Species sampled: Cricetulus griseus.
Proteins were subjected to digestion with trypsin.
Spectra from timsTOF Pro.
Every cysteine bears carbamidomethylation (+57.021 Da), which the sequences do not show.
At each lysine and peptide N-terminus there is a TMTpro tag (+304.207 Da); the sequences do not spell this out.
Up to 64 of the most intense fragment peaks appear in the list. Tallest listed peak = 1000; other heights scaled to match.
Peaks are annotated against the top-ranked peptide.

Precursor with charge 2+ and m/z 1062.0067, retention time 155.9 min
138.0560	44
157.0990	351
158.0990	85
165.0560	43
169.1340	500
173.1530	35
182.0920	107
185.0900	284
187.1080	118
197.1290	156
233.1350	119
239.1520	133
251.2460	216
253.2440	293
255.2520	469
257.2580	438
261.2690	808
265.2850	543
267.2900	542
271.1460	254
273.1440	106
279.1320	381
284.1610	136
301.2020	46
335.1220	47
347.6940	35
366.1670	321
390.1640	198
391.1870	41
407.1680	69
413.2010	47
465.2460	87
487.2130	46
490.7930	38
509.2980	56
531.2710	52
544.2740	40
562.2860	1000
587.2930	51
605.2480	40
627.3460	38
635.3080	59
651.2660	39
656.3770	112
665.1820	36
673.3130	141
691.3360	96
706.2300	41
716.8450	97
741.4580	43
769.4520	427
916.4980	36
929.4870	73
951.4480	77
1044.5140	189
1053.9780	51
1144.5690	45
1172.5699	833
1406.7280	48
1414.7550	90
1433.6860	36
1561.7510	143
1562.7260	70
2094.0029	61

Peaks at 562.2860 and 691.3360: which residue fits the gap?
The match is glutamate (E): gap 129.0500, residue mass 129.0426.

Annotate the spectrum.
279.1320 (y(2)+ +PY), 366.1670 (y(3)+ +S), 562.2860 (y(5)+ +PV), 691.3360 (y(6)+ +E), 951.4480 (y(8)+ +PY), 509.2980 (b(2)+ +GF), 656.3770 (b(3)+ +F), 769.4520 (b(4)+ +I), 929.4870 (b(5)+ +C), 1044.5140 (b(6)+ +D), 1172.5699 (b(7)+ +Q), 1561.7510 (b(10)+ +PYE), 544.2740 (y(5)-H2O+), 673.3130 (y(6)-H2O+), 741.4580 (a(4)+), 284.1610 (int. PVS), 390.1640 (int. PYE), 413.2010 (int. EPVS)

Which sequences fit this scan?
GFFICDQPYEPVSPY
Certainty: 99%

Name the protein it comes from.
Bifunctional glutamate/proline--tRNA ligase (EPRS1, Q7SIA2), residues 676 to 690; the same sequence is also encoded elsewhere (other genes: 1).

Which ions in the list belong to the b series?
b2, b3, b4, b5, b6, b7 and b10.

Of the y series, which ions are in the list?
y2, y3, y5, y6 and y8.